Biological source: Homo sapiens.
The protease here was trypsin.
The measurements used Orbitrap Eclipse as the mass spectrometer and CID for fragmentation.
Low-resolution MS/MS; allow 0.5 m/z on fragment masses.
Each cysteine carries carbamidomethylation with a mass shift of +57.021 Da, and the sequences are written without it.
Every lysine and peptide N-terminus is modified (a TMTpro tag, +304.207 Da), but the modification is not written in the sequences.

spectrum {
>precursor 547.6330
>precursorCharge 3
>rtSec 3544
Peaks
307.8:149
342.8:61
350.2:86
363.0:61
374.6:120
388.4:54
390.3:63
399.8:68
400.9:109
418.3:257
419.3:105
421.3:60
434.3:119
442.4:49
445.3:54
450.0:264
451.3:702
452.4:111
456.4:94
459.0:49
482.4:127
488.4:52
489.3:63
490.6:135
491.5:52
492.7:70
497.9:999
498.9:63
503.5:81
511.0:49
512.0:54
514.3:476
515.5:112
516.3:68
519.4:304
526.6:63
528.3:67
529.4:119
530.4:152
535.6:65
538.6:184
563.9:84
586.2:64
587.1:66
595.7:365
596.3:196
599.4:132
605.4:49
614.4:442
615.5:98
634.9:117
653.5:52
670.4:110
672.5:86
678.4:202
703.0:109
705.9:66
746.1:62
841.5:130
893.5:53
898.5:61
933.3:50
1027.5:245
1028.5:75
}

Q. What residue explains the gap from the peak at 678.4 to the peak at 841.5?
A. Here the gap is 163.1, a match for tyrosine (Y) with its residue mass of 163.1.

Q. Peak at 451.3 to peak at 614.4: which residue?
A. The spacing of 163.1 matches tyrosine (Y), whose residue mass is 163.1.

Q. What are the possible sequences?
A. MLEYGEYK [high]

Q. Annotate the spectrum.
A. 307.8: y2++, 400.9: y4++, 421.3: b4++, 450.0: b5++, 451.3: y1, 452.4: y1 13C, 482.4: y5++, 514.3: b6++, 595.7: b7++, 614.4: y2, 615.5: y2 13C, 678.4: b3, 841.5: b4, 898.5: b5, 1027.5: b6, 1028.5: b6 13C

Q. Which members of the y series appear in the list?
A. y1, y2, y4 and y5.

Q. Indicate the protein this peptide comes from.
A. MAGUK p55 subfamily member 4 (MPP4, Q96JB8), residues 493 to 500.